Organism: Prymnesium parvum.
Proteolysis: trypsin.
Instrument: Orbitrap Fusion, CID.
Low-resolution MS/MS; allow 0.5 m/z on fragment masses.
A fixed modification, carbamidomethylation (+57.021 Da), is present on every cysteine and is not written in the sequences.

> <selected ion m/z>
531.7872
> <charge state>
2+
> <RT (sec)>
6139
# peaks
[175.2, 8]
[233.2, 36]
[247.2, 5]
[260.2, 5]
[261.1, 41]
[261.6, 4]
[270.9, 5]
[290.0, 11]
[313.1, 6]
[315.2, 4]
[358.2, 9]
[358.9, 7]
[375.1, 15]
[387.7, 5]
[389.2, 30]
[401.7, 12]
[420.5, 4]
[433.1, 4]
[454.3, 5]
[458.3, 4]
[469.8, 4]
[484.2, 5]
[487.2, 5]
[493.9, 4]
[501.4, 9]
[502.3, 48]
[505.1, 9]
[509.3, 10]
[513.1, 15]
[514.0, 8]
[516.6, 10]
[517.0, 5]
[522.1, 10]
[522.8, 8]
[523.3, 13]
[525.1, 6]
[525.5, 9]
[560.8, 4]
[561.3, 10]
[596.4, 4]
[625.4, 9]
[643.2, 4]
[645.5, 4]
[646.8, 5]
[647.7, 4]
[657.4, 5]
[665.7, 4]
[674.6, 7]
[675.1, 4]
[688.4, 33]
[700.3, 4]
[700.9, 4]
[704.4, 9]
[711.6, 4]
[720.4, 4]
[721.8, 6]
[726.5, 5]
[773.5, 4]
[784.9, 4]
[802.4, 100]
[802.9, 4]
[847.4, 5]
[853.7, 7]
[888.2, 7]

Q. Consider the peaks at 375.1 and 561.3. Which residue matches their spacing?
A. Subtraction gives 186.2, which matches the residue mass of tryptophan (W) (186.1).

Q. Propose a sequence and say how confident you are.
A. LFNWLVDR (high)

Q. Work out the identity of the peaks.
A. y6 at 802.4, y4 at 502.3, b2 at 261.1, a2 at 233.2, y5 at 688.4, y3 at 389.2, b3 at 375.1, y6²⁺ at 401.7, y2 at 290.0, b4 at 561.3, b3-NH3 at 358.2, prec-H2O²⁺ at 522.8, y1 at 175.2, y4-H2O at 484.2, b5-NH3 at 657.4, b6 at 773.5

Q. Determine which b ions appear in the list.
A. b2, b3, b4 and b6.

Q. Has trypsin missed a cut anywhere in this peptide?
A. Count: 0.

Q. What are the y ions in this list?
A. y1, y2, y3, y4, y5 and y6.

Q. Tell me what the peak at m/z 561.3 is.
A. The peak at m/z 561.3 belongs to b4, i.e. the first 4 residues (LFNW), charge 1+.